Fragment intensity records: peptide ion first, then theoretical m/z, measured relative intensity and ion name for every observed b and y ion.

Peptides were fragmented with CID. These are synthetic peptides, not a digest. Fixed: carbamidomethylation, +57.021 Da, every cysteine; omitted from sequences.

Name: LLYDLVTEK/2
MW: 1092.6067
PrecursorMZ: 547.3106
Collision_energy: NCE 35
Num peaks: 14
227.1754 26 b_2
377.2031 9 y_3
390.2387 3 b_3
434.2266 6 y_7++
476.2715 5 y_4
490.7686 2 y_8++
505.2657 3 b_4
589.3555 4 y_5
618.3497 3 b_5
704.3825 11 y_6
717.4182 6 b_6
867.4458 100 y_7
947.5084 1 b_8
980.5299 3 y_8

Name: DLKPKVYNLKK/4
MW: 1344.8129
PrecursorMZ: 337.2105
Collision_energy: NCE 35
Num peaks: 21
130.1021 8 y_3+++
147.1128 8 y_1
194.6496 3 y_3++
227.6366 3 b_4++
229.1183 8 b_2
255.4937 21 y_6+++
275.2078 8 y_2
298.1920 18 y_7+++
320.1834 8 b_8+++
330.5429 44 y_8+++
373.2412 100 y_9+++
382.7369 18 y_6++
388.2918 8 y_3
400.5764 13 b_10+++
410.9359 41 y_10+++
422.7500 5 b_7++
446.7844 8 y_7++
495.3108 26 y_8++
502.3347 5 y_4
559.3582 5 y_9++
582.3610 3 b_5

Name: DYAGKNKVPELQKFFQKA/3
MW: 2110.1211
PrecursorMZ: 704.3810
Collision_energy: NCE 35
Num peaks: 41
218.1499 6 y_2
279.0975 16 b_2
325.1506 2 b_6++
346.2085 2 y_3
350.1347 6 b_3
389.1981 2 b_7++
407.1561 6 b_4
438.7323 18 b_8++
448.7531 2 y_7++
487.2587 6 b_9++
493.2769 8 y_4
505.2951 20 y_8++
535.2511 6 b_5
551.7800 8 b_10++
569.8164 4 y_9++
608.3220 10 b_11++
618.3428 100 y_10++
640.3453 31 y_5
649.2940 12 b_6
667.8770 39 y_11++
672.3513 20 b_12++
731.9245 4 y_12++
736.3988 22 b_13++
768.4403 26 y_6
777.3890 20 b_7
788.9459 35 y_13++
809.9330 14 b_14++
852.9934 18 y_14++
876.4574 61 b_8
881.5042 53 y_15++
883.4672 24 b_15++
896.4988 12 y_7
917.0227 57 y_16++
947.4965 43 b_16++
1009.5829 12 y_8
1011.5440 4 b_17++
1102.5527 10 b_10
1215.6368 4 b_11
1235.6783 37 y_10
1334.7467 2 y_11
1343.6954 4 b_12

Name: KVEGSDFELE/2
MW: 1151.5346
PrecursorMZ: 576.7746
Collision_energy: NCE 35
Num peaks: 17
228.1707 2 b_2
261.1445 29 y_2
357.2133 8 b_3
390.1871 4 y_3
414.2347 2 b_4
446.7060 7 b_8++
501.2667 11 b_5
503.2480 53 b_9++
537.2555 5 y_4
616.2937 7 b_6
652.2825 7 y_5
739.3145 1 y_6
763.3621 14 b_7
796.3359 10 y_7
892.4047 81 b_8
925.3785 8 y_8
1005.4888 100 b_9